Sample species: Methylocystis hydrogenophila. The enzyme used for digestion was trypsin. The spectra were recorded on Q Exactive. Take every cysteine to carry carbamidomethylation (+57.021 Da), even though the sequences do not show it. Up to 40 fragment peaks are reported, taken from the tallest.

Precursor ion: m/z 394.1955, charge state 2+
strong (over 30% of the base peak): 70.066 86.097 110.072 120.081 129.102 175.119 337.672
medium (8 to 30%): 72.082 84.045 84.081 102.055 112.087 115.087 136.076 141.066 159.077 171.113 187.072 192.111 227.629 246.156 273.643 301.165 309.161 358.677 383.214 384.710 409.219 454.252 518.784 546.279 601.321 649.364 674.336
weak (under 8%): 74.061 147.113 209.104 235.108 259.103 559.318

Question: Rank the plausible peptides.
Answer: ADFAHAR - 99%

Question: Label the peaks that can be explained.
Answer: 175.12 = y1+; 246.16 = y2+; 383.21 = y3+; 454.25 = y4+; 227.63 = y4++; 601.32 = y5+; 301.17 = y5++; 358.68 = y6++; 187.07 = b2+; 159.08 = a2+; 209.10 = int(AH); 110.07 = Imm-H; 112.09 = Imm-R-NH3; 120.08 = Imm-F

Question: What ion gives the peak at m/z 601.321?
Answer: m/z 601.321: y5+, the last 5 residues (FAHAR), charge 1+.

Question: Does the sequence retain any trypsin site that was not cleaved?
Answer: No missed sites.

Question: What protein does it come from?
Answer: Pentapeptide repeat-containing protein (F7D13_14755, A0ABX6EN01, Methylocystis rosea), residues 132 to 138; it is shared, with other genes numbering 1.

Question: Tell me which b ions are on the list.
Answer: b2.